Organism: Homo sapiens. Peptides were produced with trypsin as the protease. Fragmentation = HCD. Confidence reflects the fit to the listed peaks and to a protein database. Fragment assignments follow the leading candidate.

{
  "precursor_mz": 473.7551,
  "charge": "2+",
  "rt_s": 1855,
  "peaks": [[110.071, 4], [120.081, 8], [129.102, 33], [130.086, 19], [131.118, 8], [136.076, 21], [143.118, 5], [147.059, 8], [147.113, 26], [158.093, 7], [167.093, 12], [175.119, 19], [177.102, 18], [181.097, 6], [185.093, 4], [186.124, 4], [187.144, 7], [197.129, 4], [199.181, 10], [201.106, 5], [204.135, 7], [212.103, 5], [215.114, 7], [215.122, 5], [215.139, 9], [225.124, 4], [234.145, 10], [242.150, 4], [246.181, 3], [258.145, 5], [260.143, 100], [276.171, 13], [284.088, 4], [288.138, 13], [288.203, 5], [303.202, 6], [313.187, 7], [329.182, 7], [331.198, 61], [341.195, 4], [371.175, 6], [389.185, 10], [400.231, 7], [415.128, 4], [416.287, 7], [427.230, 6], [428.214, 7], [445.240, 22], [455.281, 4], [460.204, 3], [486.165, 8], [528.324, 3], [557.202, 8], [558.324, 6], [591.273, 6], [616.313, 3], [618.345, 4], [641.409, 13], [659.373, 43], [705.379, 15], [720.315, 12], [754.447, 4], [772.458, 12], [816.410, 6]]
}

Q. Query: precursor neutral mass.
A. A neutral mass of 945.496 Da follows from (m/z − 1.00728) × 2.

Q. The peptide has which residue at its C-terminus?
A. Lysine (K)

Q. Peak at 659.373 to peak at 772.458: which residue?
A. Between the peaks lies a gap of 113.085, matching leucine or isoleucine (L/I), for which the residue mass is 113.084.

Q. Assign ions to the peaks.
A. 147.11 = y1 | 234.15 = y2 | 331.20 = y3 | 445.24 = y4 | 558.32 = y5 | 659.37 = y6 | 772.46 = y7 | 288.14 = b2 | 389.19 = b3 | 616.31 = b5 | 129.10 = y1-H2O | 130.09 = y1-NH3 | 313.19 = y3-H2O | 427.23 = y4-H2O | 428.21 = y4-NH3 | 754.45 = y7-H2O | 371.18 = b3-H2O | 147.06 = a1 | 260.14 = a2 | 185.09 = internal PS | 187.14 = internal LT-CO | 197.13 = internal LT-H2O | 212.10 = internal NP | 215.14 = internal LT | 329.18 = internal TIN

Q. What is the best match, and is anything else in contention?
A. [+43.0058]-MLTINPSK
Conf.: almost certain, 99%
Alternatives: none

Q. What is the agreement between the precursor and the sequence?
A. The error is +0.3 ppm relative to the theoretical m/z of 473.7550.